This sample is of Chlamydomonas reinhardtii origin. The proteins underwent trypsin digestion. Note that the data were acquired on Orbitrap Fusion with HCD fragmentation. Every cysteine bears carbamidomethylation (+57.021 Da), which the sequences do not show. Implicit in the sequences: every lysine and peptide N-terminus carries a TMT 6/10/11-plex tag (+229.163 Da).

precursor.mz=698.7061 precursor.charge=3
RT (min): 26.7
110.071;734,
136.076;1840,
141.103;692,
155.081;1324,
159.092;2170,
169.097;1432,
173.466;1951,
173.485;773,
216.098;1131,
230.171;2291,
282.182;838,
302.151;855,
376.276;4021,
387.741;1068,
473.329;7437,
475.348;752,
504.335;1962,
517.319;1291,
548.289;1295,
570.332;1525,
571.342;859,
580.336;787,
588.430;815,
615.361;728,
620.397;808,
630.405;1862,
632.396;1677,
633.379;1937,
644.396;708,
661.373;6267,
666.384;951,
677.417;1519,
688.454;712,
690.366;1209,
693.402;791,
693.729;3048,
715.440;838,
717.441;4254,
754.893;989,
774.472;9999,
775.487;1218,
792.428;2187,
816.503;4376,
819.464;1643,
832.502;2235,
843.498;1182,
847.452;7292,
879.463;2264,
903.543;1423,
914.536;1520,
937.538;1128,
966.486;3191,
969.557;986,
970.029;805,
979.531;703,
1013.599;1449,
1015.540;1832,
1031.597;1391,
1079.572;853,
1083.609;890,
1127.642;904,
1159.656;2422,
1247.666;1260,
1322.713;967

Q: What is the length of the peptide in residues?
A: Length: 15 residues.

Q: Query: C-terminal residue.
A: Lysine, i.e. K.

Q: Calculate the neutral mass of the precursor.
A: M = (m/z − 1.00728) × 3 = 2093.096 Da.

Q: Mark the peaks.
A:
376.276	y1
504.335	y2
632.396	y3
792.428	y4
879.463	y5
966.486	y6
1079.572	y7
1247.666	y9
548.289	b4
661.373	b5
847.452	b6
1015.540	b8
615.361	y3-17
633.379	a5
282.182	int PAL
159.092	immonium W
230.171	cleaved tag

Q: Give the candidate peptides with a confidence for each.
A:
1) GSSSLWPALSSCQQK (prob. 99%)

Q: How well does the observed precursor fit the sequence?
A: The expected m/z is 698.7066, making the error -0.8 ppm.

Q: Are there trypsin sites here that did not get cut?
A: The peptide contains none.

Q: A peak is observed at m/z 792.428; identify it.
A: The peak at m/z 792.428 belongs to y4, i.e. the last 4 residues (CQQK), charge 1+.